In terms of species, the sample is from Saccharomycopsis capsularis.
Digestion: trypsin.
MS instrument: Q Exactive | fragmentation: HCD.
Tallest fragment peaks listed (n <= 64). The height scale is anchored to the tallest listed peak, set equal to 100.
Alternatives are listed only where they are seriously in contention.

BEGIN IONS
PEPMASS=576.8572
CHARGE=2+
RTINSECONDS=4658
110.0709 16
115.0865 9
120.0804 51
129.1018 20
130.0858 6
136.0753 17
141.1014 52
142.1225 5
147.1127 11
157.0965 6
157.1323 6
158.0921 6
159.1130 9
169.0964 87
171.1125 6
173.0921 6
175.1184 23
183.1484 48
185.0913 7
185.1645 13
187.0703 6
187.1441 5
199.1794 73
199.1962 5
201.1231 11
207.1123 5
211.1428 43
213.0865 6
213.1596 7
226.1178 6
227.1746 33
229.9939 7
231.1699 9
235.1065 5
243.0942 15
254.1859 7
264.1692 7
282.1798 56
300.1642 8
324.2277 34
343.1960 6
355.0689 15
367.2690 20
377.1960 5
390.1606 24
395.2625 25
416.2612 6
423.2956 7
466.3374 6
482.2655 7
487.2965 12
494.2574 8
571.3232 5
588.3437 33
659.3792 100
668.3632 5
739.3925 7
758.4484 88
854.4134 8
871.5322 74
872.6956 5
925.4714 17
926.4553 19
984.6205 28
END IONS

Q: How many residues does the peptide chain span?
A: Number of residues: 12.

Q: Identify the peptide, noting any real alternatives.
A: APILVATAVAAR
Est. probability: 0.99

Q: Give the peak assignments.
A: {"y1": 175.12, "y4": 416.26, "y5": 487.30, "y6": 588.34, "y7": 659.38, "y8": 758.45, "y9": 871.53, "y10": 984.62, "b2": 169.10, "b3": 282.18, "b4": 395.26, "y1-NH3": 158.09, "y3-NH3": 300.16, "y6-NH3": 571.32, "b3-H2O": 264.17, "a2": 141.10, "a3": 254.19, "a4": 367.27, "int VA": 171.11, "int AT": 173.09, "int PI-CO": 183.15, "int LV-CO": 185.16, "int IL-CO": 199.18, "int PI": 211.14, "int LV": 213.16, "int IL": 227.17, "int PIL": 324.23, "int VATA": 343.20, "int PILV": 423.30}

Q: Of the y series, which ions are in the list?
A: y1, y4, y5, y6, y7, y8, y9 and y10.

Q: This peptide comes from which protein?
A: RNA helicase (DASC09_000610, A0AAV5QD93, Saccharomycopsis crataegensis), residues 468 to 479.

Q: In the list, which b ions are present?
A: b2, b3 and b4.